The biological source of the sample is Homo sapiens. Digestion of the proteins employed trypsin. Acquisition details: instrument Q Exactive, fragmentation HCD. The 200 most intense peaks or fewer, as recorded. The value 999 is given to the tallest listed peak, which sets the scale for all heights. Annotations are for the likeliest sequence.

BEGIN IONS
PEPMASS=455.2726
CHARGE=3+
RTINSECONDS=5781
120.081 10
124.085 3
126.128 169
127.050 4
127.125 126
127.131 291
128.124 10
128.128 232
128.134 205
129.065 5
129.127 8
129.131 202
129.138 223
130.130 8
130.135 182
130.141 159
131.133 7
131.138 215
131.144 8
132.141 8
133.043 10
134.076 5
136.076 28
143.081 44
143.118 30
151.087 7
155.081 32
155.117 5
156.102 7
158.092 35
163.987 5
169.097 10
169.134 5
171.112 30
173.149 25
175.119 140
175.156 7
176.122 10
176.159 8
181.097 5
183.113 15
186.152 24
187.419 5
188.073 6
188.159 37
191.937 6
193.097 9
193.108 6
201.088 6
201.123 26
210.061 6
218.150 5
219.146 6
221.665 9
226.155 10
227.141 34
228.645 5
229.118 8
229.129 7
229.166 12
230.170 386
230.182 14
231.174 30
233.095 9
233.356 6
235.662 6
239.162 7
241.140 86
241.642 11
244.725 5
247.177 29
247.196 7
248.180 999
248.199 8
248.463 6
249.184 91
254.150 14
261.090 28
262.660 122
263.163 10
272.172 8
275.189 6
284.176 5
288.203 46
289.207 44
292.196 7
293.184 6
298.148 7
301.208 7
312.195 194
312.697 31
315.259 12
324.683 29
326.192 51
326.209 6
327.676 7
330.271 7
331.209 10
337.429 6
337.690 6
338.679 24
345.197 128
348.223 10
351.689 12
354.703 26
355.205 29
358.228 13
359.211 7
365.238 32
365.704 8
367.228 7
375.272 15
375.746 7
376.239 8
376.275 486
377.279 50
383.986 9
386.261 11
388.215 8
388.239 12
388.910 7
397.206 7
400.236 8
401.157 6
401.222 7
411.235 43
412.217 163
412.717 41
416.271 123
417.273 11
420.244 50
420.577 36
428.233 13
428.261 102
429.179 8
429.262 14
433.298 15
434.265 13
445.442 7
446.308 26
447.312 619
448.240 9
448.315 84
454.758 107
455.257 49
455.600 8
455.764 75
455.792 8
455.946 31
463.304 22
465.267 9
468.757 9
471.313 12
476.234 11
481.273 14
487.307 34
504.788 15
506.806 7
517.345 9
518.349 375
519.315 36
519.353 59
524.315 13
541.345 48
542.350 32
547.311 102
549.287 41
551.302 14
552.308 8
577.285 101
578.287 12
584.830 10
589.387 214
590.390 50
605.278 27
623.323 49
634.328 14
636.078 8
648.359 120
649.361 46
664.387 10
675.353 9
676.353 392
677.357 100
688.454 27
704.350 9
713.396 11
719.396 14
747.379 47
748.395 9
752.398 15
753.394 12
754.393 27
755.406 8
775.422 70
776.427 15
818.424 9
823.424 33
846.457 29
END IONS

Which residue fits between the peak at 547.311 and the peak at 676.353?
The gap comes to 129.042. The residue that fits is glutamate (E), residue mass 129.043.

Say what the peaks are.
376.275 y1 +K[+229.1629] | 447.312 y2 +A | 518.349 y3 +A | 589.387 y4 +A | 688.454 y5 +V | 416.271 b2 +[+229.1629]-VS | 547.311 b3 +M | 676.353 b4 +E | 775.422 b5 +V | 846.457 b6 +A | 519.315 a3 | 648.359 a4 | 230.170 cleaved tag | 126.128 reporter | 127.125 reporter | 127.131 reporter | 128.124 reporter | 128.128 reporter | 128.134 reporter | 129.127 reporter | 129.131 reporter | 129.138 reporter | 130.130 reporter | 130.135 reporter | 130.141 reporter | 131.133 reporter | 131.138 reporter | 131.144 reporter | 132.141 reporter isotope | 231.174 cleaved tag isotope | 377.279 y1 isotope | 417.273 b2 isotope | 448.315 y2 isotope | 519.353 y3 isotope | 590.390 y4 isotope | 649.361 a4 isotope | 677.357 b4 isotope | 776.427 b5 isotope

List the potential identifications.
[+229.1629]-VSMEVAAAK[+229.1629]
Confidence: 0.99

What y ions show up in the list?
y1, y2, y3, y4 and y5.

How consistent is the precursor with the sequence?
That is an error of +1.0 ppm, since the calculated m/z is 455.2722.

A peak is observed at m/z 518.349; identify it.
The peak at m/z 518.349 comes from y3, that is, the last 3 residues (AAK), charge 1+.